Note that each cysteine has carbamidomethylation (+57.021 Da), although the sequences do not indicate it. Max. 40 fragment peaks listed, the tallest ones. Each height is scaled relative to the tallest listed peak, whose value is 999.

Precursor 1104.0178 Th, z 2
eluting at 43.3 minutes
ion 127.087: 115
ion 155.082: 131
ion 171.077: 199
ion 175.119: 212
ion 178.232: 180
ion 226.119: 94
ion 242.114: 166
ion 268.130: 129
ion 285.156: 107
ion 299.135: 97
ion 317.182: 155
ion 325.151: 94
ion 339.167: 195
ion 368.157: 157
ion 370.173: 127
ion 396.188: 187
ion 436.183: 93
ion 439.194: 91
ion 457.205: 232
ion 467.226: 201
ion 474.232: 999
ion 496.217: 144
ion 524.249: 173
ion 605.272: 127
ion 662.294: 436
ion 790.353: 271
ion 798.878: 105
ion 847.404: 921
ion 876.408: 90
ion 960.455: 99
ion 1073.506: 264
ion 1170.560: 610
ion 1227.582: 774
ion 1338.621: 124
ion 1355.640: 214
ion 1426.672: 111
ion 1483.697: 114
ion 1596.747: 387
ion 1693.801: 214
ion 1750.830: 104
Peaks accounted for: 175.119 y1, 474.232 y4, 605.272 y5, 662.294 y6, 790.353 y7, 960.455 y9, 1073.506 y10, 1170.560 y11, 1227.582 y12, 1355.640 y13, 1426.672 y14, 1483.697 y15, 1596.747 y16, 798.878 y16²⁺, 1693.801 y17, 847.404 y17²⁺, 1750.830 y18, 457.205 b6, 1338.621 y13-NH3, 368.157 b5-H2O, 439.194 b6-H2O, 496.217 b7-H2O, 127.087 int(GP-CO), 155.082 int(GP), 171.077 int(GP[+15.9949]), 226.119 int(AGP), 242.114 int(GP[+15.9949]A), 268.130 int(GPP[+15.9949]), 299.135 int(GP[+15.9949]AG), 325.151 int(GPP[+15.9949]G), 339.167 int(P[+15.9949]AGP), 370.173 int(P[+15.9949]GAQ), 396.188 int(QGPP[+15.9949]), 467.226 int(PP[+15.9949]GAQ), 524.249 int(PP[+15.9949]GAQG)
Best match: GASGP[+15.9949]AGPP[+15.9949]GAQGPP[+15.9949]GLQGMP[+15.9949]GER
Probability: 0.65
Other possibilities: other, probability 0.35

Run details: Sample: Homo sapiens. Conditions of this sample: material: annulus fibrosus; clinical group: adolescent idiopathic scoliosis (young, non-degenerated); treatment: ex vivo explant culture with heavy arginine and lysine in hypoxia (1% oxygen); time: 7 days; medium: arginine- and lysine-free alpha-MEM with 10% dialysed FBS, Arg6 and Lys4. Enzyme: trypsin. MS2 spectra: HCD, acquired on Orbitrap Fusion Lumos.